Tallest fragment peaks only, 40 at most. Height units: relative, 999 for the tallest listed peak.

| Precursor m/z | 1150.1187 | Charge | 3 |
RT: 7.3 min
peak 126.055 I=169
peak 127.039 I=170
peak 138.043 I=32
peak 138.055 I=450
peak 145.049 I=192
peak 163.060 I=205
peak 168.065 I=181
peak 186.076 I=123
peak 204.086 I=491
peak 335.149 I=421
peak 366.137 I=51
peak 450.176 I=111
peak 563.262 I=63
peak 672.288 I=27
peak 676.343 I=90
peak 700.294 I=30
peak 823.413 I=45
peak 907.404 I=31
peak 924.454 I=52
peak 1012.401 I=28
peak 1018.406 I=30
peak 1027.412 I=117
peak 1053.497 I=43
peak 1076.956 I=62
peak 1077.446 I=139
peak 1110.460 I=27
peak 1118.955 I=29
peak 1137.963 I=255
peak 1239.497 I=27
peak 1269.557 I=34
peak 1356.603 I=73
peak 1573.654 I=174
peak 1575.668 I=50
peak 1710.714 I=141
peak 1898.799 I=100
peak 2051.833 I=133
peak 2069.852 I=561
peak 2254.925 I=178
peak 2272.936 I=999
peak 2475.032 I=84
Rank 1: GN[Glycan:HexNAc2Hex6]STHGC[Carbamidomethyl]SSEETFLIDC[Carbamidomethyl]R [0.90]
Elemental formula: C134H214N28O73S2 | Intensity explained: 68% | Backbone bonds with an ion: 12 of 17
Annotation: y2 at 335.149, y3 at 450.176, y4 at 563.262, y5 at 676.343, y6 at 823.413, y7 at 924.454, y8 at 1053.497, y10 at 1269.557, y11 at 1356.603, y13 at 1573.654, y14 at 1710.714, y16 at 1898.799, HexNAc fragment oxonium at 138.055, HexNAc-2H2O oxonium at 168.065, HexNAc-H2O oxonium at 186.076, HexNAc oxonium at 204.086, HexHexNAc oxonium at 366.137, Y0 at 2069.852, Y1 at 2272.936

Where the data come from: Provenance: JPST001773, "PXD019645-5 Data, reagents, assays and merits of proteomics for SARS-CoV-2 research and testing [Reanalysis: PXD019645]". The protease used was trypsin. The instrument in this experiment was Orbitrap Fusion Lumos.